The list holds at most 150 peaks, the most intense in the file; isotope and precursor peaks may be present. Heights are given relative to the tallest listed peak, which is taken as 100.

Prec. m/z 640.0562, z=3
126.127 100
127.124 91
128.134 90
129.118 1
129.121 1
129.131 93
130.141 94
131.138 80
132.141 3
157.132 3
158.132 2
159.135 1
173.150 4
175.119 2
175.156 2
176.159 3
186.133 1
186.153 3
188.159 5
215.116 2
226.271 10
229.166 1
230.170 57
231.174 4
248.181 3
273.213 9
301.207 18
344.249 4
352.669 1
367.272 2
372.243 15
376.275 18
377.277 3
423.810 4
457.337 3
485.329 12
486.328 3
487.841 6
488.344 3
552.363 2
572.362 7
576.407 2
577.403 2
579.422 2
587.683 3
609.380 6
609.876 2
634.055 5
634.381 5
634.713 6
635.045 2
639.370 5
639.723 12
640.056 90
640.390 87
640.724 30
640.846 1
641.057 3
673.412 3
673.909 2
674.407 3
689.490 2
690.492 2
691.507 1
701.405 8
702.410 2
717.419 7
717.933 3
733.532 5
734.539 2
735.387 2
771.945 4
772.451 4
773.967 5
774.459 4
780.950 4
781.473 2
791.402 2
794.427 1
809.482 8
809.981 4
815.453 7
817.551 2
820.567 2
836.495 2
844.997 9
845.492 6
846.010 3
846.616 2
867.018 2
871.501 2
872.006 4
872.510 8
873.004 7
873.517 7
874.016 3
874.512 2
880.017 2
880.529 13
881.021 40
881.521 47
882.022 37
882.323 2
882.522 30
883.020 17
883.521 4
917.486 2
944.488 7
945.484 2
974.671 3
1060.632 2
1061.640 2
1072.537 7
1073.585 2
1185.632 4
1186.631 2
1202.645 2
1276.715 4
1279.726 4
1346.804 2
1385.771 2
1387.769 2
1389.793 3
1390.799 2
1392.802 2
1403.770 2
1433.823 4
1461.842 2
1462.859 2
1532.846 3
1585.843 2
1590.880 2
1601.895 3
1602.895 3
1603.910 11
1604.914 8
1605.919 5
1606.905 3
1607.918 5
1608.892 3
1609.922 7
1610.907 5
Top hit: [TMT6plex]-AALSENEQLK[TMT6plex]K[TMT6plex]
Conf.: 99%
Mods: a TMT 6/10/11-plex tag on the N-terminus, a TMT 6/10/11-plex tag on K10 and a TMT 6/10/11-plex tag on K11
Calculated mass: 1917.1504 Da
Mass error: -1.9 ppm
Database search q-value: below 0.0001
Peak identities: {"126.127": "tag reporter", "127.124": "tag reporter", "128.134": "tag reporter", "129.131": "tag reporter", "130.141": "tag reporter", "131.138": "tag reporter", "132.141": "tag reporter M+1", "230.170": "cleaved tag", "231.174": "cleaved tag M+1", "273.213": "a1", "301.207": "b1", "344.249": "a2", "367.272": "y2^2", "372.243": "b2", "376.275": "y1", "377.277": "y1 M+1", "423.810": "y3^2", "457.337": "a3", "485.329": "b3", "487.841": "y4^2", "488.344": "y4^2 M+1", "552.363": "y5^2", "572.362": "b4", "609.380": "y6^2", "609.876": "y6^2 M+1", "634.055": "precursor-H2O^3", "634.381": "precursor-NH3^3", "634.713": "precursor-NH3^3 M+1", "635.045": "precursor-NH3^3 M+2", "640.056": "precursor^3", "640.390": "precursor^3 M+1", "640.724": "precursor^3 M+2", "641.057": "precursor^3 M+3", "673.412": "a5", "701.405": "b5", "702.410": "b5 M+1", "717.419": "y8^2", "733.532": "y2", "734.539": "y2 M+1", "771.945": "b10^2", "772.451": "b10^2 M+1", "773.967": "y9^2", "809.482": "y10^2", "809.981": "y10^2 M+1", "815.453": "b6", "846.616": "y3", "944.488": "b7", "945.484": "b7 M+1", "974.671": "y4", "1072.537": "b8", "1185.632": "b9", "1186.631": "b9 M+1", "1346.804": "y7", "1433.823": "y8"}

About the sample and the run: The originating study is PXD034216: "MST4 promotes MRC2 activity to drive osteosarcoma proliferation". Material from Homo sapiens was analysed. Sample details: strain: SaOS-2; material: osteosarcoma cells; tmt mix: MST4 overexpression and empty vector control, three replicates each. The protease used was trypsin. Precursors were fragmented using HCD; instrument: Orbitrap Fusion.